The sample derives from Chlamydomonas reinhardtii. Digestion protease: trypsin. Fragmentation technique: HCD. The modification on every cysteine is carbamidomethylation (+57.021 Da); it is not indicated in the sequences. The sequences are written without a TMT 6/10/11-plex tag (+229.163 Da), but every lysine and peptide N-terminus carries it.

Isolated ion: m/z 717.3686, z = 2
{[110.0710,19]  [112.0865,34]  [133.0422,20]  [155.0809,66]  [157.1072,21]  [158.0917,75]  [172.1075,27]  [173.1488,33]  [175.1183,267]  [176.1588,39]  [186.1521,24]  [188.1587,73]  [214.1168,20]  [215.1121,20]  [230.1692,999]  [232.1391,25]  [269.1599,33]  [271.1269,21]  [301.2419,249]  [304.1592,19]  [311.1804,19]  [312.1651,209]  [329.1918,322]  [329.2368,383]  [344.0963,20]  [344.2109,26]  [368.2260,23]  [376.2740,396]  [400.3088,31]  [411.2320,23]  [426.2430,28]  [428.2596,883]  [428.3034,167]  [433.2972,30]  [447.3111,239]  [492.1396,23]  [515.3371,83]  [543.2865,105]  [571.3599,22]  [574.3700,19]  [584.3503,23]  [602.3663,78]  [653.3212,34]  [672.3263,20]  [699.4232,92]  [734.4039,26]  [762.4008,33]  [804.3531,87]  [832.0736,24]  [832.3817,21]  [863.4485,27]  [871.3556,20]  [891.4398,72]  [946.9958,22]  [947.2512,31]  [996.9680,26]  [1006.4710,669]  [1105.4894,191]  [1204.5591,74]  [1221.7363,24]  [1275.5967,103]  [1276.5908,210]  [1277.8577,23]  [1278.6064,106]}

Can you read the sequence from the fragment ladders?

The precursor m/z of 717.3686 at charge 2+ translates to a neutral mass of 1432.723 Da.

y series read C-terminus first; origin at water plus a proton (19.018):
y1 175.1183: +156.1005 = R
y2 232.1391: +57.0208 = G
y3 329.1918: +97.0527 = P
y4 428.2596: +99.0678 = V
y5 543.2865: +115.0269 = D
y6 672.3263: +129.0398 = E
y(n) 1105.4894: +433.1631 = an unresolved gap
MH+ exceeds the last y ion by 328.24, corresponding to V with the terminal +229.16

Start at 1.007 (a proton) and follow the b series from the N-terminus:
b1 329.2368: +328.2295 = V with the terminal +229.16
b2 428.3034: +99.0666 = V
b3 515.3371: +87.0337 = S
b4 602.3663: +87.0292 = S
b5 762.4008: +160.0345 = C(+57.02)
b6 891.4398: +129.0390 = E
b7 1006.4710: +115.0312 = D

With a calculated mass of 1432.718 Da, VVSSCEDVPGR is the matched peptide.

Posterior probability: 99%
Fragment annotation: immonium R-NH3 112.0865, immonium C(cam) 133.0422, internal PG 155.0809, y1-H2O+ 157.1072, y1-NH3+ 158.0917, y1+ 175.1183, y2-NH3+ 215.1121, whole tag 230.1692, y2+ 232.1391, a1+ 301.2419, y3-H2O+ 311.1804, y3-NH3+ 312.1651, y3+ 329.1918, b1+ 329.2368, a2+ 400.3088, y4-NH3+ 411.2320, y4+ 428.2596, b2+ 428.3034, internal SCED 492.1396, b3+ 515.3371, y5+ 543.2865, a4+ 574.3700, b4+ 602.3663, y6+ 672.3263, a5+ 734.4039, b5+ 762.4008, a6+ 863.4485, b6+ 891.4398, b7+ 1006.4710, y10+ 1105.4894